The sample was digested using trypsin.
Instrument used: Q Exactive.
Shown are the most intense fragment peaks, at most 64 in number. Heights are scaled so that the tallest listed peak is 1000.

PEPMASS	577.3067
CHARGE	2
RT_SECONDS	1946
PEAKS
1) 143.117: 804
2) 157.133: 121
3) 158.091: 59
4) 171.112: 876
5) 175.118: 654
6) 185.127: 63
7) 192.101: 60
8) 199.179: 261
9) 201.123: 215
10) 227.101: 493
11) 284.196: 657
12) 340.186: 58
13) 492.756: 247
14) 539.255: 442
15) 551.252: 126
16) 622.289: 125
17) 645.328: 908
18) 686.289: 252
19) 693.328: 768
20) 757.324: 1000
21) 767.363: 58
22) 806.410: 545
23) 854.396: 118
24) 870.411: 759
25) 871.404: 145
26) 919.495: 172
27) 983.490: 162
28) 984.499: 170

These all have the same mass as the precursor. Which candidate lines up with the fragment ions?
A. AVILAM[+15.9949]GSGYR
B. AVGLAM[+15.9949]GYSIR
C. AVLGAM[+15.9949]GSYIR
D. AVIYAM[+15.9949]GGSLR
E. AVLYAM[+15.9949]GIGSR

A. Ion matches (b and y): 8 for A, 3 for B, 5 for C, 5 for D and 5 for E.

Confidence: almost certain, 99%
Marked peaks: a2+ at 143.117, internal-LA-CO at 157.133, y1-NH3+ at 158.091, b2+ at 171.112, y1+ at 175.118, internal-LA at 185.127, b3+ at 284.196, y5+ at 539.255, y6-CH4SO+ at 622.289, y6+ at 686.289, y7-CH4SO+ at 693.328, y7+ at 757.324, y8-CH4SO+ at 806.410, y8+ at 870.411, y9-CH4SO+ at 919.495, y9+ at 983.490, y9+ isotope at 984.499